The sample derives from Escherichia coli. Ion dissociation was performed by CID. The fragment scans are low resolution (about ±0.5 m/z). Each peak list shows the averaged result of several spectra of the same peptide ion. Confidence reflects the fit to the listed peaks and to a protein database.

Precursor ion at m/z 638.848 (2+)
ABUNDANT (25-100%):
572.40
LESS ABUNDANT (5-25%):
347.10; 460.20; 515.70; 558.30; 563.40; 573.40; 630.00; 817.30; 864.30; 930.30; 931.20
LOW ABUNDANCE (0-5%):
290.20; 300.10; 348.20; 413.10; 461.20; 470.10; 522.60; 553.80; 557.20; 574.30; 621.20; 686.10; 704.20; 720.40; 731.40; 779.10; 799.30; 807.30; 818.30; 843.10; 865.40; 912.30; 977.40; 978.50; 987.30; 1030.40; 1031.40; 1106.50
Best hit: AVEIGSFLLGRD (99%)
Formula: C57H93N15O18
From protein: Tryptophanase (tnaA, P0A853)
Residues: 393-404
Species: Escherichia coli
Residues the ladder does not order: A1-V2
Interpreted peaks: 347.10 is y3+, 460.20 is y4+, 720.40 is y6+, 807.30 is y7+, 864.30 is y8+, 977.40 is y9+, 1106.50 is y10+, 553.80 is y10++, 300.10 is b3+, 413.10 is b4+, 470.10 is b5+, 557.20 is b6+, 704.20 is b7+, 817.30 is b8+, 930.30 is b9+, 987.30 is b10+, 572.40 is b11++, 799.30 is b8-H2O+, 912.30 is b9-H2O+, 563.40 is b11-H2O++, 461.20 is y4+ M+1, 818.30 is b8+ M+1, 865.40 is y8+ M+1, 931.20 is b9+ M+1, 978.50 is y9+ M+1